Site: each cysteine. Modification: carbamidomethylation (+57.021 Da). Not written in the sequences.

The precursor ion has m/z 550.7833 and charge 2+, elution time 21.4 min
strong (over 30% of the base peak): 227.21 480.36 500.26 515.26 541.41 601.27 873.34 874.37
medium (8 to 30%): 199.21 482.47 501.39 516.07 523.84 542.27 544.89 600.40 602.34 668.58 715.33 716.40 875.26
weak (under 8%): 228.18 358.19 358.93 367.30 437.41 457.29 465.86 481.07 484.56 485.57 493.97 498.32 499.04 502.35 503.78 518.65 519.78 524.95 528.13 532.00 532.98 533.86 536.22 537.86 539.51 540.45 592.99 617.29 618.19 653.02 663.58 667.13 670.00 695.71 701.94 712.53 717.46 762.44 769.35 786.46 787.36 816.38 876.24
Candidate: LISADPN[Deamidated]GANK
Est. probability: 0.90
PTMs: deamidation on N7
Formula: C46H77N13O18
Calculated monoisotopic mass: 1099.5510 Da
Mass error: +1.0 ppm
Matched intensity: 47%
Bond coverage: 3 of 10
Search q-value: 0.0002
Protein's organism: Eubacterium limosum
Residues whose order the peaks leave open: S3-A4, P6-K11
What each peak is: 199.21 [a2] | 227.21 [b2] | 367.30 [b4-H2O] | 500.26 [b5] | 501.39 [b5 isotope] | 541.41 [parent-H2O++] | 601.27 [y6] | 602.34 [y6 isotope] | 716.40 [y7] | 717.46 [y7 isotope] | 874.37 [y9] | 875.26 [y9 isotope]

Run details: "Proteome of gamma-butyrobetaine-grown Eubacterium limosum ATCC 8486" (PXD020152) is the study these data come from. The sample analysed here came from Eubacterium limosum. The sample: strain: ATCC 8486; genome: CP019962.1; material: cells; treatment: gamma-butyrobetaine as growth substrate; dose: 50 mM; medium: defined anaerobic low salt medium. Digestion enzyme: trypsin. Run on Orbitrap Fusion. Expect fragment mass errors of up to 0.5 m/z.